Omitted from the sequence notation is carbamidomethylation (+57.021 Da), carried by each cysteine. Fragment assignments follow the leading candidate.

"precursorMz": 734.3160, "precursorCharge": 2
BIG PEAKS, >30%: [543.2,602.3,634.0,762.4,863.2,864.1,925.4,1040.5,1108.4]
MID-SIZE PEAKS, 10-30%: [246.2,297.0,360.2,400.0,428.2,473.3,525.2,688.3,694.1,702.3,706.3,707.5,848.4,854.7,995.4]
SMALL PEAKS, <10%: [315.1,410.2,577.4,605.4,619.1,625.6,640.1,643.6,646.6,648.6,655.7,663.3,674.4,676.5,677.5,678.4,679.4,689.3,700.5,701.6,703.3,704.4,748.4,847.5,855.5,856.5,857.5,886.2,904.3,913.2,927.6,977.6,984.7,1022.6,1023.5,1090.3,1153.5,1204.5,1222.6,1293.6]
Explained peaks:
ion	m/z
y2 +AR	246.2
y3 +N	360.2
y4 +L	473.3
y5 +E	602.3
y6 +C	762.4
y7 +Y	925.4
y8 +D	1040.5
y9 +I	1153.5
y9(2+)	577.4
y11(2+) +GD	663.3
b3 +[+27.9949]-NGD	315.1
b4 +I	428.2
b5 +D	543.2
b6 +Y	706.3
b8 +CE	995.4
b9 +L	1108.4
b10 +N	1222.6
b11 +A	1293.6
b3-H2O	297.0
b4-H2O	410.2
b5-H2O	525.2
b6-H2O	688.3
b9-H2O	1090.3
b10-H2O	1204.5
First choice: [+27.9949]-NGDIDYCELNAR
Assignment confidence: high
Elemental formula: C59H90N18O24S
Mass error: +5.3 ppm
Intensity explained: 58%
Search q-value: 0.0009
Observed mass: 1466.617 Da
Residues the ladder does not order: G2-D3

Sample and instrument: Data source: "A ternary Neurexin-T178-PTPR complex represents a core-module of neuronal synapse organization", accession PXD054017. Species in the dataset: Mus musculus and Rattus norvegicus. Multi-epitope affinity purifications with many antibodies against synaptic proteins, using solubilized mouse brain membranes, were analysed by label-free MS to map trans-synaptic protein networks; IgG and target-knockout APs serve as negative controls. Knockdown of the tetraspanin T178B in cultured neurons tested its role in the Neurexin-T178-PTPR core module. Experimental condition: material: brain membrane fraction; treatment: affinity purification with anti-NRX1-3; method: Orbitrap Elite, CID top10. Enzymatic digestion was performed using trypsin. MS/MS fragmentation: CID. Low-resolution MS/MS; allow 0.5 m/z on fragment masses.